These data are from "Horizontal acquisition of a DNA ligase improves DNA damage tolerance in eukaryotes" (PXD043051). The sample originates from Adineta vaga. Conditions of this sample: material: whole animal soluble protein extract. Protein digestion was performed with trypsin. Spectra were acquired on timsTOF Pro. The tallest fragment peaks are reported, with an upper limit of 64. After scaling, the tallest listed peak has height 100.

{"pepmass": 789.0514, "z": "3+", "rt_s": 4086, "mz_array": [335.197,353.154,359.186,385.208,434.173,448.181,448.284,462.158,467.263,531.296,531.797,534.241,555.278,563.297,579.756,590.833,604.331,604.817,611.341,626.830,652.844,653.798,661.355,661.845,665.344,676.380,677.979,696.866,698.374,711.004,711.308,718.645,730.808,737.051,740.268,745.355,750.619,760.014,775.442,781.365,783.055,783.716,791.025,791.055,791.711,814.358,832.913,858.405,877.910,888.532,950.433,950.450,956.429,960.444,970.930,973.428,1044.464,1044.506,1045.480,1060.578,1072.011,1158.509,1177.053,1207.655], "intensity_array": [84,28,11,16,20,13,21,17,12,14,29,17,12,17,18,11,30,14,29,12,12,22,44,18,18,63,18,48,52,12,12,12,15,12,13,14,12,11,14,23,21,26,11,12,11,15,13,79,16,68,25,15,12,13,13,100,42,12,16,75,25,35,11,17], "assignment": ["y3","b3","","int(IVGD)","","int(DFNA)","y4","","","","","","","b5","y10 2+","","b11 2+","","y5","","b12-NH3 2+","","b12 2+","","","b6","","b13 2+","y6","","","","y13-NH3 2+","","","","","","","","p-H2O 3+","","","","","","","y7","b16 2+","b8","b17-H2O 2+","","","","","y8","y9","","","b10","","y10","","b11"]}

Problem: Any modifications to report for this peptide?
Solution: Reportable modification: yes; carbamidomethylation on C15.

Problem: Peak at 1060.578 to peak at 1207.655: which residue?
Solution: The gap comes to 147.077. The residue that fits is phenylalanine (F), residue mass 147.068.

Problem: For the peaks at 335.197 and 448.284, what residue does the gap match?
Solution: The residue mass of leucine or isoleucine (L/I) is 113.084, which matches the gap of 113.087.

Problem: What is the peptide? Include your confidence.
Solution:
* TNHPILIVGDFNADC[Carbamidomethyl]SYISTK (secure)

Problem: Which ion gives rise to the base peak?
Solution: The m/z 973.428 peak is y8, meaning the last 8 residues (DCSYISTK), charge 1+.

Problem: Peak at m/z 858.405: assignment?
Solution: The annotation at m/z 858.405 is y7, which stands for the last 7 residues (CSYISTK), charge 1+.

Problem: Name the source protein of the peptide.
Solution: Deoxyribonuclease (EDS130_LOCUS16124, A0A814IJS7, Adineta ricciae), residues 210 to 230; number of other genes with the same peptide: 1.